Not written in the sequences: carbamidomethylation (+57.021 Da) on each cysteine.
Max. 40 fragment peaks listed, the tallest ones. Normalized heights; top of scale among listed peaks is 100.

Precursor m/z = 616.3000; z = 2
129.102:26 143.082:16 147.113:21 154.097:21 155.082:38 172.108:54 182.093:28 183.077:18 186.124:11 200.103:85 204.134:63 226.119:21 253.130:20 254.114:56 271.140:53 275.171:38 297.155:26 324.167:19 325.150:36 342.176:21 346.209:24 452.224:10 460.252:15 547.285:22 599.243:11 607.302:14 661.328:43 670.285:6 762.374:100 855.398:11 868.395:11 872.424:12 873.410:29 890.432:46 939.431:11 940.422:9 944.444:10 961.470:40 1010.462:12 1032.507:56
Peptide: QAAAQTNSNAAGK [90%]
Mods: none | Molecular formula: C48H82N18O20 | Theoretical neutral mass: 1230.5953 Da | Cleavages seen: 11 of 12 | Source protein: SERPINE1 mRNA-binding protein 1 (SERBP1, Q8NC51) | Residues: 56-68 | Organism: Homo sapiens | Observed mass: 1230.585 Da | Stretches of unproven order: Q1-A2
What each peak is:
129.102 → y1-H2O+
143.082 → internal AA
147.113 → y1+
172.108 → a2+
182.093 → b2-H2O+
183.077 → b2-NH3+
186.124 → y2-H2O+
200.103 → b2+
204.134 → y2+
253.130 → b3-H2O+
254.114 → b3-NH3+
271.140 → b3+
275.171 → y3+
324.167 → b4-H2O+
325.150 → b4-NH3+
342.176 → b4+
346.209 → y4+
452.224 → b5-H2O+
460.252 → y5+
547.285 → y6+
607.302 → precursor-H2O++
661.328 → y7+
762.374 → y8+
868.395 → b9-H2O+
872.424 → y9-H2O+
873.410 → y9-NH3+
890.432 → y9+
939.431 → b10-H2O+
944.444 → y10-NH3+
961.470 → y10+
1010.462 → b11-H2O+
1032.507 → y11+

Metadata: The biological material was derived from Homo sapiens. Recorded for this sample: strain: HEK293T; material: cells; method: Q Exactive, data-dependent MS/MS. Peptides were fragmented with HCD.